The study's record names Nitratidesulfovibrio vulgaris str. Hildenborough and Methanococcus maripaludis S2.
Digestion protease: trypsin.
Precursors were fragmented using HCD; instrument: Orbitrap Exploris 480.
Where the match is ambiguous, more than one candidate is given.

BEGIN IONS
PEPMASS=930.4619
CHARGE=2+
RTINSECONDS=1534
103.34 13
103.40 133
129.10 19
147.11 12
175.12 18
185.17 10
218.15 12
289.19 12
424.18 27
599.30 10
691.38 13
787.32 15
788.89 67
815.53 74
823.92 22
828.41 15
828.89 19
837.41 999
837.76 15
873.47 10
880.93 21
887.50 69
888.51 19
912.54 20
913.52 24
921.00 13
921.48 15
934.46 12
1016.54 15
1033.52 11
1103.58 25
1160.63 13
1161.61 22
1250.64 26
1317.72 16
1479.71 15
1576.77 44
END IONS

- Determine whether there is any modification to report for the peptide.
  No reportable modification.

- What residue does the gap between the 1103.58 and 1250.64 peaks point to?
  The interval measures 147.06 and matches phenylalanine (F), residue mass 147.07.

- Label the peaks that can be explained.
  m/z 175.12: y1
m/z 424.18: internal-PPGGD
m/z 691.38: y6
m/z 788.89: y15++
m/z 828.41: y16-H2O++
m/z 837.41: y16++
m/z 880.93: y17++
m/z 887.50: y8
m/z 1016.54: y9
m/z 1103.58: y10
m/z 1250.64: y11
m/z 1479.71: y14
m/z 1576.77: y15

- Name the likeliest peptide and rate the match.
  VSPPGGDFSEPVTSNTLR
Confidence: 99%

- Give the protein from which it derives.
  A-type ATP synthase subunit A (atpA, Q6LYE7, Methanococcus maripaludis), residues 390 to 407.

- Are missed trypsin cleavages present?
  No.

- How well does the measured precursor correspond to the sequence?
  Against the calculated m/z of 930.4603, the error is +1.7 ppm.

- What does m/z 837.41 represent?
  The signal at m/z 837.41 corresponds to y16++, namely the last 16 residues (PPGGDFSEPVTSNTLR), charge 2+.